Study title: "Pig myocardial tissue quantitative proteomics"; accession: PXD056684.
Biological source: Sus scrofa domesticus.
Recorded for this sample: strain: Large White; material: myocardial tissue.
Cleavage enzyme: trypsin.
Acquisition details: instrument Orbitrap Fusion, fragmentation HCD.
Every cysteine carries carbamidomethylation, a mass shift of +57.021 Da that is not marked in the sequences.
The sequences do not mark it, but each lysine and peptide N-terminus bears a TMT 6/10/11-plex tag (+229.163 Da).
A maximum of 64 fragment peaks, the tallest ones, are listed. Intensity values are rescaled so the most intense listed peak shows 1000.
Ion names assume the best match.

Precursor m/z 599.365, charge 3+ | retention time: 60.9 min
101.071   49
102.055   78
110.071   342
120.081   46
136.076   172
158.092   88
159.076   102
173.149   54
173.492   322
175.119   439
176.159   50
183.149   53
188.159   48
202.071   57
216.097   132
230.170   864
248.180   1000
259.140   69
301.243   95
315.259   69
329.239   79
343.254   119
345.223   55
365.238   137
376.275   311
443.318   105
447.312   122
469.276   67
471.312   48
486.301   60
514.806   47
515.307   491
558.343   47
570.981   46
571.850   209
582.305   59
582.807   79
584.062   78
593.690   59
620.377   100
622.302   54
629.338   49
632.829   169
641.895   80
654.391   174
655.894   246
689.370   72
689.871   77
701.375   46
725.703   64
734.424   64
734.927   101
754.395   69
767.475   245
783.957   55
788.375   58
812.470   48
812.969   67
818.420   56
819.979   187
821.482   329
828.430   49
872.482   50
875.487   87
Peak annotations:
  158.092 y1-NH3
  175.119 y1
  230.170 intact tag
  259.140 y2-NH3
  301.243 a1
  329.239 b1
  469.276 y4-NH3
  486.301 y4
  515.307 b5++
  571.850 b6++
  593.690 parent-NH3+++
  620.377 b7++
  654.391 y6
  655.894 b8++
  701.375 internal NNKD
  734.424 y11++
  734.927 y11++ isotope
  767.475 y7
Proposed peptides:
- VNNKDLPAPITR 0.99
Molecular formula: C74[13C]8H140N20[15N]2O22 | Explained intensity: 39% | Bond coverage: 6 of 11 | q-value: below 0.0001 | Precursor neutral mass: 1795.073 Da | Residues the ladder does not order: N2-D5, P9-T11